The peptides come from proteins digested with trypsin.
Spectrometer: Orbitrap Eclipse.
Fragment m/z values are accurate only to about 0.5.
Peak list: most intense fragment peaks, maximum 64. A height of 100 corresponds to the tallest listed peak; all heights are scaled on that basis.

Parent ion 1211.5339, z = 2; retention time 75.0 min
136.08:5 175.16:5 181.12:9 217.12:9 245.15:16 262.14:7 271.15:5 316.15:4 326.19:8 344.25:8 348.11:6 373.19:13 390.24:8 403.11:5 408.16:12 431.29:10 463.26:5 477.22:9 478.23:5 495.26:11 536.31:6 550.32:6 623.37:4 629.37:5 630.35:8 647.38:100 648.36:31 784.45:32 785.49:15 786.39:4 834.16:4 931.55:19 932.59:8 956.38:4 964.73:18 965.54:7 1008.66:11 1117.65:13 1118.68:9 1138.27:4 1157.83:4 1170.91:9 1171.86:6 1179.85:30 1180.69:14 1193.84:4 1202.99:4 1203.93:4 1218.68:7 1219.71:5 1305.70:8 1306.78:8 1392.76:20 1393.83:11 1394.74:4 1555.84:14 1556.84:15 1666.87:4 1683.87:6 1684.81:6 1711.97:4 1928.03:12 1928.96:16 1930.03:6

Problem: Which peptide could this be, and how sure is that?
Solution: M[Oxidation]PYSPFQYSSTWFHPSSNSR
Certainty: very high, 99%

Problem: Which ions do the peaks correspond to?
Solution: 136.08 (imm Y), 175.16 (y_1), 217.12 (a_2), 245.15 (b_2), 262.14 (y_2), 390.24 (b_3-H2O), 408.16 (b_3), 463.26 (y_4), 477.22 (b_4-H2O), 495.26 (b_4), 550.32 (y_5), 629.37 (y_6-H2O), 630.35 (y_6-NH3), 647.38 (y_6), 648.36 (y_6 13C), 784.45 (y_7), 785.49 (y_7 13C), 931.55 (y_8), 932.59 (y_8 13C), 964.73 (y_16^2), 1117.65 (y_9 or b_9), 1138.27 (y_19^2), 1218.68 (y_10), 1219.71 (y_10 13C), 1392.76 (y_12), 1393.83 (y_12 13C), 1555.84 (y_13), 1556.84 (y_13 13C), 1666.87 (y_14-NH3), 1683.87 (y_14), 1684.81 (y_14 13C), 1928.03 (y_16), 1928.96 (y_16 13C)

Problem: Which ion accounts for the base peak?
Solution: Identity of m/z 647.38: y_6 - the last 6 residues (PSSNSR), charge 1+.

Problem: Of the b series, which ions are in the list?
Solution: b2, b3 and b4.